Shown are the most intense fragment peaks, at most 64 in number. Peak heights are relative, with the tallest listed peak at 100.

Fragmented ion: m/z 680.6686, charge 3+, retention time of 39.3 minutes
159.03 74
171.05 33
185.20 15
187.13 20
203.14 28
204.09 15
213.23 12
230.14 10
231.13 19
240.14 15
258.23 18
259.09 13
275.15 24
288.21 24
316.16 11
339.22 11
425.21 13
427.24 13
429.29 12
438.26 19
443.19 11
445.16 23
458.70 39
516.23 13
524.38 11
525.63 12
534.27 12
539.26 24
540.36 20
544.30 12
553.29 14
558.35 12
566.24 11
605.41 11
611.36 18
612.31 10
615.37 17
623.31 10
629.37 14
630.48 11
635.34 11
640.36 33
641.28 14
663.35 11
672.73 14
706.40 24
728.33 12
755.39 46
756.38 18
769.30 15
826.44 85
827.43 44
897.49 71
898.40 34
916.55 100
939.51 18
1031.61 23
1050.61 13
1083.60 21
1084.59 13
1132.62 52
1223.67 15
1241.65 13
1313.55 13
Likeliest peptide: AVSVEELAGTWAADTTYAGK - 99%
Modified residues: none | Elemental formula: C90H138N22O32 | Monoisotopic mass: 2038.9848 Da | Error: -0.4 ppm | Precursor neutral mass: 2038.984 Da
Ions assigned: 159.03 = imm. W, 171.05 = b2, 187.13 = y2-17, 230.14 = a3, 240.14 = b3-18, 258.23 = b3, 275.15 = y3, 339.22 = b4-18, 438.26 = y4, 539.26 = y5, 615.37 = b6, 623.31 = y6-17, 640.36 = y6, 641.28 = y6 iso1, 728.33 = b7, 755.39 = y7, 756.38 = y7 iso1, 826.44 = y8, 827.43 = y8 iso1, 897.49 = y9, 898.40 = y9 iso1, 939.51 = b10-18, 1083.60 = y10, 1084.59 = y10 iso1, 1241.65 = y12

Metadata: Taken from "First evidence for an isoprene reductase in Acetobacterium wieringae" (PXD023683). Sample details: organism: enrichment culture (Acetobacterium wieringae and Comamonas sp.); material: cells; medium: H2/bicarbonate minimal medium; treatment: no isoprene; time: 10 days. Digestion was done with trypsin. Acquired on Orbitrap Fusion Lumos with HCD. Fragment m/z values are accurate only to about 0.5.